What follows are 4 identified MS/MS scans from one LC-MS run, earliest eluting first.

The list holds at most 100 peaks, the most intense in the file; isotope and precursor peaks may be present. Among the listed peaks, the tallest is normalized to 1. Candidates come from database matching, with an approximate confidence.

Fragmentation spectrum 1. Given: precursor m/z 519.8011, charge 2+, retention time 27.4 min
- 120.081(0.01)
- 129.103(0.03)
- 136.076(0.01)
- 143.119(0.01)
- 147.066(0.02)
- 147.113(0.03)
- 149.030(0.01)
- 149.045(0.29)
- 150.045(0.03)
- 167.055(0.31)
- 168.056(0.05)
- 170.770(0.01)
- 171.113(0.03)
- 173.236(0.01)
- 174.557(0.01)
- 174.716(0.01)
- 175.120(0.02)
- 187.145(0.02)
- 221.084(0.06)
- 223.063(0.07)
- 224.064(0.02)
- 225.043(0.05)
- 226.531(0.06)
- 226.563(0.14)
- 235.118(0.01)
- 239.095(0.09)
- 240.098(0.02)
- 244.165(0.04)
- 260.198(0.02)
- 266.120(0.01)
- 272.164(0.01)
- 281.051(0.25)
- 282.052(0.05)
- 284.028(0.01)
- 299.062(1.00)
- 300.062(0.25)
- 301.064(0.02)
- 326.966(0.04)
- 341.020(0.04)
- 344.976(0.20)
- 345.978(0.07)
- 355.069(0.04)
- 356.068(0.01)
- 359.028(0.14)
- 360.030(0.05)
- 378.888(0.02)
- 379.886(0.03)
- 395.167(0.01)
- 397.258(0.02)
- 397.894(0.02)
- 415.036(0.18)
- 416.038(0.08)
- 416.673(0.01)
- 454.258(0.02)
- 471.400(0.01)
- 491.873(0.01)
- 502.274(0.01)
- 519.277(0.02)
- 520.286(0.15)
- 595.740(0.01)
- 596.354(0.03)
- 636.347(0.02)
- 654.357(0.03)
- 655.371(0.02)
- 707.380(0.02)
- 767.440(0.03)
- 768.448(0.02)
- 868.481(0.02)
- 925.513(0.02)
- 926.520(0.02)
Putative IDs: {"LGTLEQHLK": 0.90}
Error: +0.7 ppm | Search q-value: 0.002 | Neutral mass: 1037.588 Da | Stretches of unproven order: E5-Q6
Interpreted peaks:
129.103,y1-H2O+
143.119,a2+
147.113,y1+
171.113,b2+
244.165,a3+
260.198,y2+
272.164,b3+
397.258,y3+
454.258,y8-H2O++
636.347,y5-H2O+
654.357,y5+
767.440,y6+
768.448,y6+ M+1
868.481,y7+
925.513,y8+
926.520,y8+ M+1

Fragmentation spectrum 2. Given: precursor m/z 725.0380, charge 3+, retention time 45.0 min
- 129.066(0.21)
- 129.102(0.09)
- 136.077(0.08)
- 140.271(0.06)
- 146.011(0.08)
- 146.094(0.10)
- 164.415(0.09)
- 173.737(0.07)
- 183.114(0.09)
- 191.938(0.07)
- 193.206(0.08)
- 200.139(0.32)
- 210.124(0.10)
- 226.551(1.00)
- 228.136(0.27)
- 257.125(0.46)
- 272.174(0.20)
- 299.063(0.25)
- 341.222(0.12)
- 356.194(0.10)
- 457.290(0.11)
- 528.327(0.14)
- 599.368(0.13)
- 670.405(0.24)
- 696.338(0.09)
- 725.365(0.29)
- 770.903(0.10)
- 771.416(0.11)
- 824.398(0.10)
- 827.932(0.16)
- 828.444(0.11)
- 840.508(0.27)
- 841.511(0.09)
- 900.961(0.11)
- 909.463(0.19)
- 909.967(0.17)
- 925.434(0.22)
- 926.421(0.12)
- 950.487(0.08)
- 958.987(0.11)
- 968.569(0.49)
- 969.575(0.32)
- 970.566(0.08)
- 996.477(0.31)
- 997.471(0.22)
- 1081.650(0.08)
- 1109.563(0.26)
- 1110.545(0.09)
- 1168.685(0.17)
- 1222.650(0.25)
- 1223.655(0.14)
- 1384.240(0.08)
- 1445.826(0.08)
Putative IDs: {"GAQVYNNEESLGAGIAAAGKPR": 0.99}
Error: -0.1 ppm | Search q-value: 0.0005 | Neutral mass: 2172.092 Da | Stretches of unproven order: G1-A2, N7-E9, G12-A13, G14-I15, G19-K20, P21-R22
Interpreted peaks:
129.066,b2+
136.077,Y immonium
200.139,QV-CO internal
228.136,QV internal
257.125,b3+
272.174,y2+
356.194,b4+
457.290,y4+
528.327,y5+
599.368,y6+
670.405,y7+
770.903,y16++
827.932,y17++
840.508,y9+
841.511,y9+ M+1
909.463,y18++
909.967,y18++ M+1
950.487,y19-NH3++
968.569,y11+
969.575,y11+ M+1
1081.650,y12+
1168.685,y13+

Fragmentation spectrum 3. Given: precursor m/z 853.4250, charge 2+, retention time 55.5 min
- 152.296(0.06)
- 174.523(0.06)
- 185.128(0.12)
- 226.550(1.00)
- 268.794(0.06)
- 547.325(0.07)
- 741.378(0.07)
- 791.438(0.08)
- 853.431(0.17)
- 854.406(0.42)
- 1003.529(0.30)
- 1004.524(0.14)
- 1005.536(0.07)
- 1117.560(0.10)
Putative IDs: {"IATSSENPDMILTASR": 0.90}
Error: +0.1 ppm | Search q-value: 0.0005 | Neutral mass: 1704.835 Da | Stretches of unproven order: I1-A2, T3-E6, P8-D9, M10-I11, L12-R16
Interpreted peaks:
185.128,b2+
547.325,y5+
791.438,y7+
1003.529,y9+
1117.560,y10+

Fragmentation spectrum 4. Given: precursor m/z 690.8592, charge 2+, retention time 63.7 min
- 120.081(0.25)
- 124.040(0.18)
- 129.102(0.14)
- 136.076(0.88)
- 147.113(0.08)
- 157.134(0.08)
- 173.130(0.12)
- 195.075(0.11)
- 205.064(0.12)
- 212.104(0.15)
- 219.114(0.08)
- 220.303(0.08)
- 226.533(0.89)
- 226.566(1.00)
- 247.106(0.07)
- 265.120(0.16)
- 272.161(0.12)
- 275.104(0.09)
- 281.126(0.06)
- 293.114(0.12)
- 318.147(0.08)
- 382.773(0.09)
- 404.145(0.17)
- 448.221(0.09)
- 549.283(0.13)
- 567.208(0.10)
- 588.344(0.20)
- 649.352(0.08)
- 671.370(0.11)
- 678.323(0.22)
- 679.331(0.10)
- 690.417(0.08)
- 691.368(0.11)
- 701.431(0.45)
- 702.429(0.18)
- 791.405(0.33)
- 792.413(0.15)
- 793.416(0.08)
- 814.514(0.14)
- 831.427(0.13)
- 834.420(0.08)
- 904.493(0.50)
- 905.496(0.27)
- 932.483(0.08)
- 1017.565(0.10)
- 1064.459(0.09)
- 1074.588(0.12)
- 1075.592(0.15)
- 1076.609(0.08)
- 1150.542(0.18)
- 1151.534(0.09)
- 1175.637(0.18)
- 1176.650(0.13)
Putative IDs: {"GM[Oxidation]TGIIIELC[Carbamidomethyl]TR at M+1": 0.99}
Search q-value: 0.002 | Neutral mass: 1379.704 Da (M+1 peak) | Stretches of unproven order: G1-M2, L9-R12
Interpreted peaks:
205.064,b2+
272.161,TGI internal
549.283,y4+
678.323,y5+
679.331,y5+ M+1
791.405,y6+
792.413,y6+ M+1
793.416,y6+ M+2
831.427,b8+
904.493,y7+
905.496,y7+ M+1
1017.565,y8+
1074.588,y9+
1075.592,y9+ M+1
1175.637,y10+
1176.650,y10+ M+1

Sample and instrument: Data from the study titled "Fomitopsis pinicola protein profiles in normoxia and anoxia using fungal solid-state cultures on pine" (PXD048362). The material is from Fomitopsis pinicola. Digestion: trypsin. What were the spectra measured on? Orbitrap Exploris 480.